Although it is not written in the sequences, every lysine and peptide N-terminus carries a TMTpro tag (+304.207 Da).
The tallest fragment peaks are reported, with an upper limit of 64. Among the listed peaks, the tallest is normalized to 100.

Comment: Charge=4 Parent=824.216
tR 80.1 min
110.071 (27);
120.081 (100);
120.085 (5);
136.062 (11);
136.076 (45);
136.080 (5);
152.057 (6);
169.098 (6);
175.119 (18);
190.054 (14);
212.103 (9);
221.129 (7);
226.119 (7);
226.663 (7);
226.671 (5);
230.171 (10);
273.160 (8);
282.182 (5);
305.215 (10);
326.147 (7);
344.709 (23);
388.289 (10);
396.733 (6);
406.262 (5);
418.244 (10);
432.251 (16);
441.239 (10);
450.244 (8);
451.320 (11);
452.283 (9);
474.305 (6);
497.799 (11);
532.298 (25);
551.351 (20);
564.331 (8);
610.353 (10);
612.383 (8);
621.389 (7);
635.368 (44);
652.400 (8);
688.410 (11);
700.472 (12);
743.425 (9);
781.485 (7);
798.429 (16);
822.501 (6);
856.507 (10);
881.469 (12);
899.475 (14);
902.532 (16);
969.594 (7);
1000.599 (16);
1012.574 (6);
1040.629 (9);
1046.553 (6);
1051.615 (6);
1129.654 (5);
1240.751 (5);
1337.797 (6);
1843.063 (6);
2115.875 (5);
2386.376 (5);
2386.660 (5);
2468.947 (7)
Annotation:
120.08 → F immonium
136.08 → Y immonium
175.12 → y1
212.10 → internal PN
305.22 → cleaved tag
326.15 → internal PNN
406.26 → b1
474.31 → y4
564.33 → b3
635.37 → b4
700.47 → y6
781.49 → y11 2+
798.43 → b5
881.47 → b6-H2O
899.48 → b6
902.53 → y8
1000.60 → y15 2+
1046.55 → b7
1129.65 → y10
Ranking:
  TGTAYTFFTPNNIKQVSDLISVLR - secure, 99%
Formula: C138[13C]14H243N33[15N]4O43
Calculated monoisotopic mass: 3292.8317 Da
Explained intensity: 46%
Cleavages seen: 13 of 23
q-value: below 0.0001
Source protein: Probable ATP-dependent RNA helicase DDX5 (DDX5, P17844)
Precursor neutral mass: 3292.835 Da
Residues whose order the peaks leave open: G2-T3, F8-T9, P10-I13, Q15-V16, S17-D18, S21-L23

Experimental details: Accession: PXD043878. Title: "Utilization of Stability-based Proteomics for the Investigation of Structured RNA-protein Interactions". Taxonomy: Homo sapiens. Sample details: strain: LNCaP; material: nuclear lysate. Proteins were digested with trypsin. How were the spectra acquired? On Orbitrap Exploris 480, using HCD.